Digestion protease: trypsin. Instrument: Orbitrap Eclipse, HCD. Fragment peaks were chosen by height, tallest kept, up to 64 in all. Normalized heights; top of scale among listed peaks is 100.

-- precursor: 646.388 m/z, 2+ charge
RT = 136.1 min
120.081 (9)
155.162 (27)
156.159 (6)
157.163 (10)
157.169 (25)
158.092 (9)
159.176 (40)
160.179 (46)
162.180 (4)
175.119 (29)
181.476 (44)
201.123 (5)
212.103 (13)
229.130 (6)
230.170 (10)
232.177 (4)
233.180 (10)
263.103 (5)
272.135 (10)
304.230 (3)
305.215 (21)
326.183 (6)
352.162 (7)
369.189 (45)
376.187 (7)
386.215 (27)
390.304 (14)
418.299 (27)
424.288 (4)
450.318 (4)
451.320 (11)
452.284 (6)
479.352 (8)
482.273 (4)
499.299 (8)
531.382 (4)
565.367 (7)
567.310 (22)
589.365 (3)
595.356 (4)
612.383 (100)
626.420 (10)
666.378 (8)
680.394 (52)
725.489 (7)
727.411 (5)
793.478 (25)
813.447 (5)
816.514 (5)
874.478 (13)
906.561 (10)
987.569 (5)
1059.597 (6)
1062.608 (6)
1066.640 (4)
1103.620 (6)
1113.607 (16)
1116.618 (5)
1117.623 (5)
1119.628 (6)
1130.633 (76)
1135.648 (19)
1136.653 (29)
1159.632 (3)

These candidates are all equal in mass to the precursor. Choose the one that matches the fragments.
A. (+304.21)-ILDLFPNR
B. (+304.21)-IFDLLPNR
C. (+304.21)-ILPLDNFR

Answer: B, (+304.21)-IFDLLPNR. Matched b and y ion counts: 6 for A, 11 for B and 4 for C.

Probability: 0.99
Ions assigned:
612.383,y5
680.394,b3
369.189,y3-NH3
175.119,y1
418.299,b1
386.215,y3
793.478,b4
305.215,whole tag
390.304,a1
874.478,y7
212.103,internal PN
272.135,y2-NH3
906.561,b5
120.081,imm(F)
158.092,y1-NH3
499.299,y4
565.367,b2
376.187,internal FDL
727.411,y6
263.103,internal FD
482.273,y4-NH3
595.356,y5-NH3